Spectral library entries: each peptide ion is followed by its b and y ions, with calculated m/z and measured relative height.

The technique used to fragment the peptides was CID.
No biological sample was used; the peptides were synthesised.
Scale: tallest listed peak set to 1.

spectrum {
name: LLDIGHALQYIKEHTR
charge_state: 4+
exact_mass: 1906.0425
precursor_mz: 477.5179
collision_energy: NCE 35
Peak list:
(175.119,0.001) = y1
(181.428,0.001) = y4^3
(207.116,0.001) = y3^2
(224.126,0.001) = y5^3
(227.175,0.039) = b2
(261.821,0.001) = y6^3
(276.167,0.001) = y2
(316.175,0.001) = y7^3
(325.187,0.002) = b6^2
(335.685,0.001) = y5^2
(342.202,0.018) = b3
(360.706,0.001) = b7^2
(392.227,0.002) = y6^2
(396.556,0.002) = y9^3
(413.226,0.003) = y3
(417.248,0.003) = b8^2
(420.235,0.004) = y10^3
(455.286,0.009) = b4
(465.921,0.011) = y11^3
(484.928,0.024) = y12^3
(512.308,0.001) = b5
(522.623,0.060) = y13^3
(537.788,0.003) = y8^2
(542.268,0.004) = y4
(544.635,0.001) = b14^3
(560.965,1.000) = y14^3
(562.809,0.010) = b10^2
(578.318,0.004) = b15^3
(594.330,0.008) = y9^2
(598.660,0.208) = y15^3
(619.351,0.001) = b11^2
(629.849,0.022) = y10^2
(649.367,0.001) = b6
(670.363,0.005) = y5
(683.398,0.001) = b12^2
(698.378,0.004) = y11^2
(720.404,0.001) = b7
(726.889,0.024) = y12^2
(747.919,0.001) = b13^2
(783.431,0.002) = y13^2
(783.447,0.002) = y6
(816.449,0.001) = b14^2
(833.488,0.001) = b8
(840.944,0.001) = y14^2
(946.510,0.001) = y7
(961.547,0.001) = b9
(1124.610,0.001) = b10
}

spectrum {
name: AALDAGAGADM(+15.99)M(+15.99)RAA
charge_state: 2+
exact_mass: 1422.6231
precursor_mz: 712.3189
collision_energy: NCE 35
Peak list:
(256.166,0.022) = b3
(317.193,0.050) = y3
(371.193,0.115) = b4
(399.168,0.050) = y7^2
(442.230,0.200) = b5
(463.197,0.028) = y9^2
(464.229,0.082) = y4
(491.708,0.039) = y10^2
(499.251,0.087) = b6
(527.226,0.130) = y11^2
(570.288,0.437) = b7
(584.740,0.233) = y12^2
(611.264,0.308) = y5
(627.310,0.191) = b8
(632.276,0.318) = b13^2
(641.282,0.499) = y13^2
(667.795,0.890) = b14^2
(676.800,0.259) = y14^2
(698.347,0.232) = b9
(726.291,0.428) = y6
(797.328,0.292) = y7
(813.374,0.098) = b10
(854.349,1.000) = y8
(925.387,0.276) = y9
(960.409,0.042) = b11
(982.408,0.637) = y10
(1053.445,0.235) = y11
(1107.445,0.073) = b12
(1168.472,0.090) = y12
}

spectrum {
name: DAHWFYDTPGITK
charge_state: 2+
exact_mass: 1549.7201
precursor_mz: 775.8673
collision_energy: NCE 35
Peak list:
(248.160,0.042) = y2
(324.130,0.424) = b3
(361.245,0.010) = y3
(410.674,0.003) = b6^2
(418.266,0.021) = y4
(510.210,0.283) = b4
(515.319,0.232) = y5
(518.712,0.001) = b8^2
(567.238,0.003) = b9^2
(595.749,0.011) = b10^2
(614.306,0.013) = y10^2
(616.366,0.505) = y6
(652.291,0.018) = b11^2
(657.278,0.285) = b5
(682.835,1.000) = y11^2
(702.815,0.029) = b12^2
(718.354,0.214) = y12^2
(731.393,0.196) = y7
(820.341,0.171) = b6
(894.457,0.483) = y8
(935.368,0.361) = b7
(1036.416,0.139) = b8
(1041.525,0.935) = y9
(1133.469,0.003) = b9
(1190.490,0.023) = b10
(1227.604,0.577) = y10
(1303.574,0.109) = b11
(1364.663,0.003) = y11
(1404.622,0.018) = b12
(1435.700,0.002) = y12
}

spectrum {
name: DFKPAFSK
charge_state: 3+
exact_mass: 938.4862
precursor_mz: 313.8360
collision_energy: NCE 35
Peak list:
(117.576,0.004) = y2^2
(147.113,0.140) = y1
(191.110,0.261) = y3^2
(196.102,0.010) = b3^2
(234.145,0.362) = y2
(263.103,0.239) = b2
(275.155,0.180) = y5^2
(280.147,0.152) = b5^2
(339.203,1.000) = y6^2
(353.682,0.053) = b6^2
(381.213,0.520) = y3
(391.198,0.036) = b3
(412.737,0.303) = y7^2
(452.250,0.119) = y4
(488.250,0.026) = b4
(549.303,0.153) = y5
(559.287,0.095) = b5
(706.356,0.002) = b6
}

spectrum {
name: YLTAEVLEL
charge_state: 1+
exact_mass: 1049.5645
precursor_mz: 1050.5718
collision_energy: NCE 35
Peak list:
(374.229,0.009) = y3
(378.202,0.009) = b3
(449.239,0.010) = b4
(473.297,0.019) = y4
(578.282,0.081) = b5
(602.340,0.031) = y5
(673.377,0.053) = y6
(677.350,0.350) = b6
(774.424,0.035) = y7
(790.435,0.486) = b7
(887.508,0.001) = y8
(919.477,1.000) = b8
}

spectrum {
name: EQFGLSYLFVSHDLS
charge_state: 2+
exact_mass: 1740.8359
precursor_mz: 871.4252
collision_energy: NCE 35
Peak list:
(258.108,0.022) = b2
(334.161,0.009) = y3
(405.177,0.039) = b3
(459.240,0.002) = y8^2
(462.198,0.015) = b4
(471.220,0.109) = y4
(558.252,0.549) = y5
(575.282,0.102) = b5
(584.288,0.007) = y10^2
(657.320,0.333) = y6
(662.314,0.054) = b6
(669.340,0.016) = y12^2
(704.848,0.016) = b12^2
(742.875,0.073) = y13^2
(762.362,0.563) = b13^2
(804.389,0.881) = y7
(818.904,1.000) = b14^2
(825.378,0.060) = b7
(917.473,0.329) = y8
(938.462,0.151) = b8
(1080.536,0.305) = y9
(1085.530,0.094) = b9
(1167.568,0.870) = y10
(1184.599,0.157) = b10
(1271.631,0.043) = b11
(1280.652,0.072) = y11
(1337.674,0.175) = y12
(1408.690,0.027) = b12
(1484.742,0.196) = y13
(1523.717,0.029) = b13
(1636.801,0.002) = b14
}